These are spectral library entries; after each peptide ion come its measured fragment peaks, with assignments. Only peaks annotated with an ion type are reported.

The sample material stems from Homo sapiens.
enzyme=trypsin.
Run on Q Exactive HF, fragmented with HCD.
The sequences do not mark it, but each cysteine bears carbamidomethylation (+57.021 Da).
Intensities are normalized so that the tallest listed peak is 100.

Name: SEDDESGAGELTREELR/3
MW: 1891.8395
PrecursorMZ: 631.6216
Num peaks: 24
175.1191 31 y1
189.0869 63 a2
199.0710 8 b2-H2O
217.0820 36 b2
231.0610 7 internal DD
245.0771 8 internal ED
288.2027 39 y2
332.1082 13 b3
417.2462 6 y3
458.7633 9 y7^2
551.7961 12 y9^2
587.3157 23 y10^2
615.8263 38 y11^2
659.3425 77 y12^2
714.8598 16 y13-H2O^2
715.3591 19 y13-H2O^2 iso1
723.8629 52 y13^2
781.3761 53 y14^2
786.4058 8 y6-NH3
829.8829 10 y15-H2O^2
830.3793 17 y15-NH3^2
838.8900 100 y15^2
899.4862 7 y7-NH3
1085.5568 7 y9-NH3
Probability: 99%

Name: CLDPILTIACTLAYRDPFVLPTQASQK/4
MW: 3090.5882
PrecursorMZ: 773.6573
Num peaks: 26
215.1392 5 internal LT
246.1270 25 a2
274.1213 4 b2
326.1707 10 internal LDP
362.2029 12 y3
380.2025 20 y7^2
389.1468 24 b3
398.2036 19 internal PTQA
433.2438 8 y4
561.3011 5 y5
599.2870 13 b5
662.3465 14 y6
712.3751 16 b6
741.3953 11 y7-H2O
759.3989 100 y7
795.4107 22 b7-H2O
813.4214 20 b7
825.4314 11 y14^2
860.9539 10 y15^2
861.4487 14 y15^2 iso1
872.4786 29 y8
908.4921 5 b8-H2O
917.5020 10 y16^2
926.4977 4 b8
1048.0374 12 y18^2
1083.5575 4 y19^2
Probability: 99%